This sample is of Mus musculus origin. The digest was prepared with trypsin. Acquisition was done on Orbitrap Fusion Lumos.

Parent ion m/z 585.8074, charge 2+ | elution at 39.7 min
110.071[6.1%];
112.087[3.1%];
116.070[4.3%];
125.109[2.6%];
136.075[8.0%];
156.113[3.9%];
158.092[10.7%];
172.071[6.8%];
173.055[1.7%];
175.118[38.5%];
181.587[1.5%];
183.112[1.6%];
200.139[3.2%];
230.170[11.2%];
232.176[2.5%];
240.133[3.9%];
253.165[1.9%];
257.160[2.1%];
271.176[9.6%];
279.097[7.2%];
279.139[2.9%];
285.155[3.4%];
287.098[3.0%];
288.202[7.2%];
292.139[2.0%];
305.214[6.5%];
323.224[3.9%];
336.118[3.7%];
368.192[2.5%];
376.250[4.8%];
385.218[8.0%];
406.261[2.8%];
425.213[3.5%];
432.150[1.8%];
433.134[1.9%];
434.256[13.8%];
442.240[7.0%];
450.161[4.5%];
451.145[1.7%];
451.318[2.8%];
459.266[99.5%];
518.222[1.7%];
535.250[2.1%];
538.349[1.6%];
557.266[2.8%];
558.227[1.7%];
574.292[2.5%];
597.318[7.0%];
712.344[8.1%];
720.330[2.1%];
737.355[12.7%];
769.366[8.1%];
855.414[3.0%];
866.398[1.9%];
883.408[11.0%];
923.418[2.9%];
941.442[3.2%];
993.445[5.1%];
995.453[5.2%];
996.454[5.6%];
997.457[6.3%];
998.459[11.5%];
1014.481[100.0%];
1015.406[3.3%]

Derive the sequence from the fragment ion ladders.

From precursor m/z 585.8074 and charge 2+, the neutral mass comes to 1169.600 Da.

The y series goes from the C-terminus, and its starting value is water plus a proton (19.018):
y1 175.118: +156.100 = R
y2 288.202: +113.084 = L/I
y4 459.266: +171.064 = a mass that would fit G + N
y5 574.292: +115.026 = D
y6 737.355: +163.063 = Y
What is left from the last y ion to MH+: 433.25 = E with the terminal +304.21

b series from the N-terminal end, starting value H+ (1.007):
b1 434.256: +433.249 = E with the terminal +304.21
b2 597.318: +163.062 = Y
b3 712.344: +115.026 = D
b4 769.366: +57.022 = G
b5 883.408: +114.042 = N
Interval from the last b ion to the full peptide (MH+ less H2O): 269.19 = a mass that would fit L/I + R

matched_peptide = (+304.21)-EYDGNIR; calculated_mass = 1169.600 Da. Caveat: nothing in these steps tells L from I.

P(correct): 99%
Marked peaks:
175.118	y1
288.202	y2
459.266	y4
574.292	y5
737.355	y6
434.256	b1
597.318	b2
712.344	b3
769.366	b4
883.408	b5
158.092	y1-17
271.176	y2-17
385.218	y3-17
442.240	y4-17
557.266	y5-17
279.139	y5-17^2
720.330	y6-17
406.261	a1
855.414	a5
172.071	internal-GN
173.055	internal-DG
279.097	internal-YD
285.155	internal-GNI
287.098	internal-DGN
336.118	internal-YDG
450.161	internal-YDGN
112.087	imm(R-17)
136.075	imm(Y)
305.214	intact tag